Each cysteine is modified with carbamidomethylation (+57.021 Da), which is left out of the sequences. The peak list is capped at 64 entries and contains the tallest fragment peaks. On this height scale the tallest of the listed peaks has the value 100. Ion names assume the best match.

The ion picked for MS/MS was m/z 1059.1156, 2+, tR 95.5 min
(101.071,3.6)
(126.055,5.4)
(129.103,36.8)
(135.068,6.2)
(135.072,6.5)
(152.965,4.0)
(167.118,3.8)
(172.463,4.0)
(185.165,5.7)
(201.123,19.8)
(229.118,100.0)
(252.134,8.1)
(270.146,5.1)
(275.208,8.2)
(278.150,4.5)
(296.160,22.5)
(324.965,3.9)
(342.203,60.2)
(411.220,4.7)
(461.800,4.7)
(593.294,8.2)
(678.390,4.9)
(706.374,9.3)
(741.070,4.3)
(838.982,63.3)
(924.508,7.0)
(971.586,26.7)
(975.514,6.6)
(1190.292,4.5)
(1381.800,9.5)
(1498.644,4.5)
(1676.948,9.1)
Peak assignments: 275.208 (y2 +KK); 971.586 (y9); 1381.800 (y13); 1676.948 (y16 +PPT); 838.982 (y16++); 229.118 (b2 +VE); 342.203 (b3 +L); 129.103 (y1-H2O); 201.123 (a2); 252.134 (int. TPA-H2O); 270.146 (int. TPA); 278.150 (int. PPT-H2O); 296.160 (int. PPT); 593.294 (int. PPTPAE); 101.071 (Q immonium)
Candidate peptides: {"VELVPPTPAEIPTAIQSVKK": "90%"}
Chemical formula: C97H165N23O29; Error: +1.1 ppm; Share of listed intensity explained: 81%; Backbone bonds with an ion: 6 of 19; Measured neutral mass: 2116.217 Da

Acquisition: Sampled organism(s): Mus musculus. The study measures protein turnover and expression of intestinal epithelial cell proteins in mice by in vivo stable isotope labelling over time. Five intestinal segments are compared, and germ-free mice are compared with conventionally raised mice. Sample conditions: fraction: SAX fraction pH 11. Digestion protease: trypsin. Precursor fragmentation: HCD.